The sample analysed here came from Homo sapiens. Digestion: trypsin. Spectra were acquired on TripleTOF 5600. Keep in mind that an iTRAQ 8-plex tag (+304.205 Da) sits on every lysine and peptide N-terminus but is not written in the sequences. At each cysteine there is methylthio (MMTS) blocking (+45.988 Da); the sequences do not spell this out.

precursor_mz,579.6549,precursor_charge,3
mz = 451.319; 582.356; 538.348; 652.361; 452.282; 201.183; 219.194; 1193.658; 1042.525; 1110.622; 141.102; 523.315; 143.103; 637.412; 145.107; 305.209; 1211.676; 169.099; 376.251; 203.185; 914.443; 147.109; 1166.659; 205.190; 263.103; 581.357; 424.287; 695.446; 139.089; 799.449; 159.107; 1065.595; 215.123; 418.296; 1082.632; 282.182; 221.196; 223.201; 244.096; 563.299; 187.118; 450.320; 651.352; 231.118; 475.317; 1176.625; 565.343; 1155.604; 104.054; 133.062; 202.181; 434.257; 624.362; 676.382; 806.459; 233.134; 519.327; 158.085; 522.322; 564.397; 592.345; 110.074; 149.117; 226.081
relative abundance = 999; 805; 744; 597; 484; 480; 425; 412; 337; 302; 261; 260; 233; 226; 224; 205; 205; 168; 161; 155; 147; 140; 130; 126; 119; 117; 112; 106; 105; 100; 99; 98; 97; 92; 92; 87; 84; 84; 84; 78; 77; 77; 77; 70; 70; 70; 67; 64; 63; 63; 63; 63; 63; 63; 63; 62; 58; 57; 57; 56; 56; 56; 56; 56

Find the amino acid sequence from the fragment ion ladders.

Precursor at m/z 579.6549 and 3+, hence neutral mass 1735.943 Da.

y ladder from the C-terminus, baseline water + proton = 19.018:
y1 451.319: +432.301 = K(+304.21)
y2 582.356: +131.037 = M
y3 695.446: +113.090 = L/I
Step from the final y ion to the whole peptide (MH+): 1041.50 = an unresolved gap

The b series is read from the N-terminus and starts from a proton (1.007):
b1 452.282: +451.275 = F with the terminal +304.21
b2 523.315: +71.033 = A
b3 652.361: +129.046 = E
b5 914.443: +262.082 = possibly C(+45.99) + L/I, or D + F, or D + M(+15.99), or M + M (order not shown)
b7 1155.604: +241.161 = possibly L/I + Q (order not shown)
From the final b ion to the full peptide (MH+, water subtracted): 563.34 = possibly K(+304.21) + M (order not shown)

Across the two ladders, b 914.443 to the complement of y 695.446: 128.07 = Q

Putting the steps together: FAE[262.082 Da]QLMK. This is not a full sequence. Any L could be I.

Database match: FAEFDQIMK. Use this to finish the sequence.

Gap 262.082 -> FD (262.095)
Total: 1735.943 Da calculated, 1735.943 Da from the precursor.

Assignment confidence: very high
Peak annotations:
104.054 → Imm-M
424.287 → a(1)
451.319 → y(1)
452.282 → b(1)
523.315 → b(2)
565.343 → y(2)-NH3
582.356 → y(2)
624.362 → a(3)
652.361 → b(3)
695.446 → y(3)
806.459 → y(4)-NH3
914.443 → b(5)
1042.525 → b(6)
1155.604 → b(7)